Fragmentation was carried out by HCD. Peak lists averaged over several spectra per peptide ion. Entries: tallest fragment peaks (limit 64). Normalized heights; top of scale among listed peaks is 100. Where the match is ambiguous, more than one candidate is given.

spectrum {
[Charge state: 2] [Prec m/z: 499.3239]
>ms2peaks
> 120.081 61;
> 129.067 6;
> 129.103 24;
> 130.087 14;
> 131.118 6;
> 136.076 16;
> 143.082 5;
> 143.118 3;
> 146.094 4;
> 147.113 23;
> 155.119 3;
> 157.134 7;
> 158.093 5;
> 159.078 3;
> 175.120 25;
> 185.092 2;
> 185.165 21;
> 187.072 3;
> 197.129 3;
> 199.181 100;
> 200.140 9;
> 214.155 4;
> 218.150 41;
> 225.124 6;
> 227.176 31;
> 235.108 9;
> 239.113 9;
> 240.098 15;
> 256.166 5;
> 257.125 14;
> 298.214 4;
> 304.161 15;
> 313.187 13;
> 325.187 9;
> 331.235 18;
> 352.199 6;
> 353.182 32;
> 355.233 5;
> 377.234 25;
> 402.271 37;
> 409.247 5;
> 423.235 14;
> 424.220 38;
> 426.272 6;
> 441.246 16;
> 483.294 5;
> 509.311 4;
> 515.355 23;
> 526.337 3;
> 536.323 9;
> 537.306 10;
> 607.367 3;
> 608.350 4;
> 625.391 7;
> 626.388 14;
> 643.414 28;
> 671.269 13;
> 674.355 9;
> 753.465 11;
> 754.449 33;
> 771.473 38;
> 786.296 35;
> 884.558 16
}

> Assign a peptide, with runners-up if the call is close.
1. ILQQIAIAK, probability 0.99

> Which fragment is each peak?
y1-H2O: 129.103
y1-NH3: 130.087
y1: 147.113
a2: 199.181
y2-H2O: 200.140
y2: 218.150
b2: 227.176
internal AIA: 256.166
internal QQ: 257.125
internal IAI: 298.214
internal QIA: 313.187
y3: 331.235
b3: 355.233
y4: 402.271
internal QIAI: 426.272
internal QQIA: 441.246
b4: 483.294
y5: 515.355
y6-NH3: 626.388
y6: 643.414
y7-NH3: 754.449
y7: 771.473
y8: 884.558

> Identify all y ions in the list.
y1, y2, y3, y4, y5, y6, y7 and y8.

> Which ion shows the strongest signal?
Assignment for m/z 199.181: a2, i.e. the first 2 residues (IL), charge 1+, minus CO.

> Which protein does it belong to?
Serine/threonine kinase YeaG (yeaG, P0ACY3), residues 203 to 211.

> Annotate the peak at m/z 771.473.
Ion: y7. m/z: 771.473. Corresponds to the last 7 residues (QQIAIAK), charge 1+.